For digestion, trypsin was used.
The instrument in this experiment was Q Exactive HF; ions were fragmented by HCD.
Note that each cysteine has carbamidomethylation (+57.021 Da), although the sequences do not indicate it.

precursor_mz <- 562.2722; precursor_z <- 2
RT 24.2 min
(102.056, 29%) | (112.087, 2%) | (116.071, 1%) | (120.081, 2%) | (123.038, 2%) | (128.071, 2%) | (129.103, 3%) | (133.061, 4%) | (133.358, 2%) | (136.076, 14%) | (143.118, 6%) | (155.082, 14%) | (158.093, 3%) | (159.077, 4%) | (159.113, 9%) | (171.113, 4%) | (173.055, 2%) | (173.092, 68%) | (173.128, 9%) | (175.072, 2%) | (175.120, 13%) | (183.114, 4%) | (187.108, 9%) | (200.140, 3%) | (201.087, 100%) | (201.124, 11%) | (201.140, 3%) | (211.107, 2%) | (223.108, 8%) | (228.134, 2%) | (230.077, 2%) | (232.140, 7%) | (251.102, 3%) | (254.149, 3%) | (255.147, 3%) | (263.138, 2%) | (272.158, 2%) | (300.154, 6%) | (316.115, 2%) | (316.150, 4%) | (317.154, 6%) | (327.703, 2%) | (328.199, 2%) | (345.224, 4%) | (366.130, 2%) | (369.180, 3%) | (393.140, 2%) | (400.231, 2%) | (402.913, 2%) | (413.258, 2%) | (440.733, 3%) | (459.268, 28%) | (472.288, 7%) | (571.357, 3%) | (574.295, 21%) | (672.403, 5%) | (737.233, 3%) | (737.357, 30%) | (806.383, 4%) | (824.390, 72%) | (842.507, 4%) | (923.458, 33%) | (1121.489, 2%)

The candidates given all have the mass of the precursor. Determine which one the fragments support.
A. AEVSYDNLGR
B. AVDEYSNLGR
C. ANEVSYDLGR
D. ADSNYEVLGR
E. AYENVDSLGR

The answer is A. Count the b and y ions that match: 11 for A, 5 for B, 3 for C, 3 for D and 3 for E.

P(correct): 99%
Peak annotations: 102.056 [imm E], 112.087 [imm R-NH3], 136.076 [imm Y], 143.118 [internal LG-CO], 158.093 [y1-NH3], 159.113 [internal VS-CO], 171.113 [internal LG], 173.092 [a2], 175.120 [y1], 187.108 [internal VS], 200.140 [internal NL-CO], 201.087 [b2], 223.108 [internal SY-CO], 228.134 [internal NL], 230.077 [internal DN], 232.140 [y2], 251.102 [internal SY], 272.158 [a3], 300.154 [b3], 316.150 [internal EVS], 328.199 [y3-NH3], 345.224 [y3], 366.130 [internal SYD], 369.180 [y6²⁺], 393.140 [internal YDN], 459.268 [y4], 574.295 [y5], 737.357 [y6], 806.383 [y7-H2O], 824.390 [y7], 923.458 [y8]